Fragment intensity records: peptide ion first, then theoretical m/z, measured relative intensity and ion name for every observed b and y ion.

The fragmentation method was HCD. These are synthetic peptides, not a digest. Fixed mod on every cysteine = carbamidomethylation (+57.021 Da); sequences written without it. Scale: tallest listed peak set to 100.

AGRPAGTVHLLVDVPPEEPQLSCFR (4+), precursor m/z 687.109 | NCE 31
175.12=7 "y1"
285.13=1 "y4 2+"
285.17=2 "b3"
322.19=3 "y2"
424.23=20 "b9 2+"
454.23=40 "y7 2+"
480.77=26 "b10 2+"
482.22=4 "y3"
510.28=1 "b6"
537.31=23 "b11 2+"
569.25=24 "y4"
586.85=11 "b12 2+"
631.80=2 "y10 2+"
644.36=100 "b13 2+"
680.32=7 "y11 2+"
682.33=29 "y5"
693.90=39 "b14 2+"
710.39=6 "b8"
742.42=6 "b15 2+"
787.37=2 "y13 2+"
810.39=12 "y6"
847.45=5 "b9"
855.47=5 "b17 2+"
907.45=41 "y7"
919.99=5 "b18 2+"
960.54=1 "b10"
1036.49=4 "y8"
1073.62=1 "b11"
1165.53=3 "y9"
1172.69=2 "b12"
1262.58=7 "y10"
1287.72=14 "b13"
1386.79=15 "b14"

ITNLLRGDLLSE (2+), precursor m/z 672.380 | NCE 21
148.06=14 "y1"
215.14=11 "b2"
235.09=100 "y2"
329.18=6 "b3"
348.18=14 "y3"
442.27=8 "b4"
461.26=3 "y4"
498.80=12 "b9 2+"
555.34=18 "b10 2+"
555.35=18 "b5"
565.31=3 "y10 2+"
598.85=22 "b11 2+"
615.84=3 "y11 2+"
633.31=3 "y6"
711.45=7 "b6"
768.47=1 "b7"
789.41=7 "y7"
883.50=7 "b8"
902.49=10 "y8"
996.58=27 "b9"
1015.58=3 "y9"
1109.67=60 "b10"
1129.62=12 "y10"
1196.70=7 "b11"
1230.67=3 "y11"

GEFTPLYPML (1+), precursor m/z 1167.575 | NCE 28
187.07=9 "b2"
263.14=13 "y2"
334.14=19 "b3"
360.20=100 "y3"
435.19=23 "b4"
523.26=52 "y4"
645.32=18 "b6"
733.40=29 "y6"
808.39=31 "b7"

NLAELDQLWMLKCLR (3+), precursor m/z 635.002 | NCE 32
175.12=21 "y1"
228.13=40 "b2"
288.20=3 "y2"
299.17=14 "b3"
410.73=6 "y6 2+"
428.21=4 "b4"
448.23=17 "y3"
503.77=9 "y7 2+"
560.31=3 "y8 2+"
576.33=18 "y4"
624.34=21 "y9 2+"
681.85=30 "y10 2+"
689.41=22 "y5"
738.40=41 "y11 2+"
802.92=35 "y12 2+"
820.45=31 "y6"
838.44=100 "y13 2+"
894.98=3 "y14 2+"
1006.53=50 "y7"
1119.62=12 "y8"
1247.68=4 "y9"
1362.70=5 "y10"

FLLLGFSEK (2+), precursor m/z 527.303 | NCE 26
147.11=2 "y1"
261.16=67 "b2"
276.16=1 "y2"
363.19=3 "y3"
374.24=26 "b3"
397.23=7 "y7 2+"
453.77=2 "y8 2+"
487.33=4 "b4"
510.26=3 "y4"
544.35=1 "b5"
567.28=44 "y5"
680.36=44 "y6"
793.45=100 "y7"
906.53=9 "y8"

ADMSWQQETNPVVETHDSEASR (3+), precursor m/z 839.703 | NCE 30
175.12=5 "y1"
187.07=23 "b2"
262.15=5 "y2"
318.11=17 "b3"
333.19=19 "y3"
401.18=5 "y7 2+"
405.14=24 "b4"
451.70=14 "y8 2+"
462.23=4 "y4"
516.22=5 "y9 2+"
549.26=41 "y5"
565.76=26 "y10 2+"
591.22=6 "b5"
663.82=94 "y12 2+"
719.28=6 "b6"
720.84=27 "y13 2+"
771.36=39 "y14 2+"
801.35=47 "y7"
835.88=38 "y15 2+"
899.91=46 "y16 2+"
902.40=57 "y8"
963.94=28 "y17 2+"
1031.44=100 "y9"
1056.98=14 "y18 2+"
1100.50=6 "y19 2+"
1130.51=82 "y10"
1229.58=17 "y11"
1326.63=80 "y12"
1440.67=14 "y13"

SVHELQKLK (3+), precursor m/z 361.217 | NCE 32
147.11=100 "y1"
187.11=15 "b2"
194.65=2 "y3 2+"
227.11=1 "b4 2+"
260.20=54 "y2"
324.17=44 "b3"
388.29=31 "y3"
448.27=66 "y7 2+"
453.21=51 "b4"
497.81=3 "y8 2+"
516.35=10 "y4"
566.29=13 "b5"
629.43=21 "y5"
694.35=3 "b6"
758.48=26 "y6"

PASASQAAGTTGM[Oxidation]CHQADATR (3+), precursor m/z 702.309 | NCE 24
169.10=55 "b2"
256.13=30 "b3"
327.17=28 "b4"
347.20=25 "y3"
414.20=21 "b5"
533.27=8 "y5"
542.26=23 "b6"
553.23=5 "y9 2+"
581.74=9 "y10 2+"
613.29=27 "b7"
632.26=17 "y11 2+"
661.33=6 "y6"
682.79=10 "y12 2+"
684.33=24 "b8"
711.30=89 "y13 2+"
722.80=8 "b15 2+"
741.35=5 "b9"
746.82=82 "y14 2+"
782.34=87 "y15 2+"
786.83=6 "b16 2+"
798.39=7 "y7"
846.36=32 "y16 2+"
879.86=13 "b18 2+"
889.88=64 "y17 2+"
925.40=27 "y18 2+"
968.92=100 "y19 2+"
1004.43=25 "y20 2+"

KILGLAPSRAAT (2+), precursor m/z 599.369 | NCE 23
120.07=3 "y1"
242.19=32 "b2"
355.27=23 "b3"
412.29=8 "b4"
468.80=5 "b9 2+"
478.78=6 "y10 2+"
504.32=7 "b10 2+"
505.27=3 "y5"
525.38=35 "b5"
535.32=6 "y11 2+"
539.84=45 "b11 2+"
596.41=55 "b6"
602.33=84 "y6"
673.36=65 "y7"
786.45=14 "y8"
843.47=64 "y9"
956.55=100 "y10"
1069.64=31 "y11"

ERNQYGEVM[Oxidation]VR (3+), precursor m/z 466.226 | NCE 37
175.12=43 "y1"
260.65=2 "y4 2+"
264.63=3 "b4 2+"
274.19=22 "y2"
286.15=17 "b2"
346.16=2 "b5 2+"
400.19=37 "b3"
421.22=29 "y3"
520.29=37 "y4"
528.25=100 "b4"
649.33=16 "y5"
691.32=9 "b5"
706.36=53 "y6"
748.34=13 "b6"
869.42=3 "y7"
877.38=13 "b7"

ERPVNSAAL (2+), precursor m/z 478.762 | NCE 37
132.10=92 "y1"
203.14=53 "y2"
286.15=23 "b2"
298.66=6 "b5 2+"
342.18=16 "b6 2+"
377.70=2 "b7 2+"
383.20=1 "b3"
482.27=21 "b4"
596.32=50 "b5"
683.35=100 "b6"
754.38=77 "b7"
825.42=33 "b8"